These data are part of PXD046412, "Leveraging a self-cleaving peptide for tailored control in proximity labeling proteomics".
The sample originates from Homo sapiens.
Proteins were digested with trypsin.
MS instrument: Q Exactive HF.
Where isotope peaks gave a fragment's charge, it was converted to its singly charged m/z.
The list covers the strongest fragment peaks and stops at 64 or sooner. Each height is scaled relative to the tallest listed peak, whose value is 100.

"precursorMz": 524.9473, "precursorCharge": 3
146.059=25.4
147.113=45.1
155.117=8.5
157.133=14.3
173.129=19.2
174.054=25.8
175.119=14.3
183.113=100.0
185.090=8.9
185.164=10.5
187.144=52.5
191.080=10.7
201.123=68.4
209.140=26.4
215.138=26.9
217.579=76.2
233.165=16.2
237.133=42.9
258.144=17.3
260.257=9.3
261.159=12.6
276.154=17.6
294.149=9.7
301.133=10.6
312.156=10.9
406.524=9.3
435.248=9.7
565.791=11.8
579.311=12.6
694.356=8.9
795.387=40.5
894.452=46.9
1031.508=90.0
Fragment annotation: {"147.11": "y(1)", "276.15": "y(2)", "579.31": "y(4)", "795.39": "y(6)", "894.45": "y(7)", "1031.51": "y(8)", "565.79": "y(9)++", "258.14": "y(2)-H2O", "312.16": "b(3)-H2O", "201.12": "a(2)"}
Top hit: EVTLVHVTDW[+3.9949]IEK
Confidence: highly likely
Chemical formula: C71H113N17O23
Calculated monoisotopic mass: 1571.8195 Da
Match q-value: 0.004
Protein: Testis-expressed protein 2 (TEX2, Q8IWB9)
Position in protein: 1068-1080
Residues whose order the peaks leave open: E1-L4, T8-D9, W10-I11